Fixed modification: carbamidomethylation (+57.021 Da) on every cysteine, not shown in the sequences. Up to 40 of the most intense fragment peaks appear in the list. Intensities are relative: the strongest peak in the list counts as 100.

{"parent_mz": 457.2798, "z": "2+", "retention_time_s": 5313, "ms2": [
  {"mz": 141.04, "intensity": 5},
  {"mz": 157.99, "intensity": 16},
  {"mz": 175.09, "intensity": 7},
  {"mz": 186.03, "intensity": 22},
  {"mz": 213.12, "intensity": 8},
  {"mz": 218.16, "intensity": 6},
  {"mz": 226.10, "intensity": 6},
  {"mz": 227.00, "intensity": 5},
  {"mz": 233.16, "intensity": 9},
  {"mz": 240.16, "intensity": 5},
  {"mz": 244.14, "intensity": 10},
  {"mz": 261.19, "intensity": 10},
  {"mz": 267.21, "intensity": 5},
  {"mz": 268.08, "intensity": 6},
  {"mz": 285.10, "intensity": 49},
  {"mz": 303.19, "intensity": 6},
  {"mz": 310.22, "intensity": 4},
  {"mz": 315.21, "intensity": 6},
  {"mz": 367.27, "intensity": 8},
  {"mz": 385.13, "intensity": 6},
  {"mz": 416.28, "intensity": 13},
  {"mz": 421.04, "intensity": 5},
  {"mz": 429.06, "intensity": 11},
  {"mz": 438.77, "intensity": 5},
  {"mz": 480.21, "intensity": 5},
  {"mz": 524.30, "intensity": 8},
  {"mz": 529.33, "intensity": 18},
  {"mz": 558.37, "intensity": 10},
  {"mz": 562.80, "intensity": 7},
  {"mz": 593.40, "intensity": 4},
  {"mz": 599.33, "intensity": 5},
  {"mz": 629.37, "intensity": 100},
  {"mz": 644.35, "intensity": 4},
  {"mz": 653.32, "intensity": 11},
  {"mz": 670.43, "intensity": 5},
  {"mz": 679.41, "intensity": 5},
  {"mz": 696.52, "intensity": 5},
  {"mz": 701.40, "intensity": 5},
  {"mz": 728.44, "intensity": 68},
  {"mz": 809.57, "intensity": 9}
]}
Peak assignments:
mz,ion
218.16,y2 +AK
558.37,y5 +NLL
629.37,y6 +A
315.21,y6²⁺
728.44,y7 +V
186.03,b2 +NA
285.10,b3 +V
696.52,b7
267.21,b3-H2O
268.08,b3-NH3
679.41,b7-NH3
157.99,a2
Candidate: NAVANLLAK 0.99
Modifications: none
Elemental formula: C40H72N12O12
Mass error: +6.3 ppm
Intensity explained: 60%
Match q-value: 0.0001

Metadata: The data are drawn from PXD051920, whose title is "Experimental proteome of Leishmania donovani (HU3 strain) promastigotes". Organism: Leishmania donovani. Recorded for this sample: strain: HU3; material: promastigote cells; time: mid-logarithmic growth phase; medium: RPMI with 10% fetal bovine serum and hemin. The proteins were cleaved with trypsin. The mass spectrometer was LTQ Orbitrap Velos. Low-resolution MS/MS; allow 0.5 m/z on fragment masses.